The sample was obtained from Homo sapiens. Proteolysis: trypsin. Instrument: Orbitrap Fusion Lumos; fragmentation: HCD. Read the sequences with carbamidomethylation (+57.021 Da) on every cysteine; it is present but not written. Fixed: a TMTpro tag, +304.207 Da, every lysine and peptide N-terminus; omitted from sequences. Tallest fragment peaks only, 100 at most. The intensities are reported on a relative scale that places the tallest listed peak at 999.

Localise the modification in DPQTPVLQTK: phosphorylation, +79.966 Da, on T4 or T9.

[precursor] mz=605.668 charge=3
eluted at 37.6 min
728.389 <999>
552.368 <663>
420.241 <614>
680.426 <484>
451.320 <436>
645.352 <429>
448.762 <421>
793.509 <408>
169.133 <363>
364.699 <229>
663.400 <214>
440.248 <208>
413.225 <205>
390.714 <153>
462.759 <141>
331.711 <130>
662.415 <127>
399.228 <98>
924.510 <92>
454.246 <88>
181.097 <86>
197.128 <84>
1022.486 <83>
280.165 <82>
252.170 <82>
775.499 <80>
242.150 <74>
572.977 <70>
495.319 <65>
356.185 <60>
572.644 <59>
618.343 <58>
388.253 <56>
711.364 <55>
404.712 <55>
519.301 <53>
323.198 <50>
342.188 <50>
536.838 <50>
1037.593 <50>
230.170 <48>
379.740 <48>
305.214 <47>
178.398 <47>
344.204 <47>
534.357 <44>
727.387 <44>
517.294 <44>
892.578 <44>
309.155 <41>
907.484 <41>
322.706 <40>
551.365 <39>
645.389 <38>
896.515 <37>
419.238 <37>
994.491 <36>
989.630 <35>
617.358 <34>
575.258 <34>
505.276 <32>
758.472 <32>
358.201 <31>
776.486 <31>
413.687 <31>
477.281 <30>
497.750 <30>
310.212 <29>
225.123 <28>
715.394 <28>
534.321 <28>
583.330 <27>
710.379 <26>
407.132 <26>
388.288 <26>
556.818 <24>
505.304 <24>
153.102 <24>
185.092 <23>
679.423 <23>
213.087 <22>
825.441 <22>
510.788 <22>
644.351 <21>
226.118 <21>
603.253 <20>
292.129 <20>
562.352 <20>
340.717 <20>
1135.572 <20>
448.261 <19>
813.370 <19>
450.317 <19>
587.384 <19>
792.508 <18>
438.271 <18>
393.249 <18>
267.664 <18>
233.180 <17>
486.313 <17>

Checked against y(2) at 552.368, y(3) at 680.426 and y(4) at 793.509: T4 fits, no fit for T9. It sits on T4: DPQT[Phospho]PVLQTK.

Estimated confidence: 99%
Ions assigned: 169.133 PV-CO internal, 197.128 PV internal, 226.118 PQ internal, 242.150 LQ internal, 305.214 intact tag, 310.212 PVL internal, 331.711 y(3)-H2O++, 340.717 y(3)++, 388.253 y(4)-H2O++, 407.132 PQT[Phospho] internal, 420.241 b(1), 438.271 PVLQ internal, 451.320 y(1), 486.313 y(6)-H2O++, 495.319 y(6)++, 517.294 b(2), 534.357 y(2)-H2O, 536.838 y(7)-H3PO4++, 552.368 y(2), 603.253 PQT[Phospho]PV internal, 617.358 a(3), 645.352 b(3), 662.415 y(3)-H2O, 663.400 y(3)-NH3, 680.426 y(3), 728.389 b(4)-H3PO4, 775.499 y(4)-H2O, 776.486 y(4)-NH3, 793.509 y(4), 825.441 b(5)-H3PO4, 892.578 y(5), 924.510 b(6)-H3PO4, 989.630 y(6), 994.491 a(6), 1022.486 b(6), 1037.593 b(7)-H3PO4, 1135.572 b(7)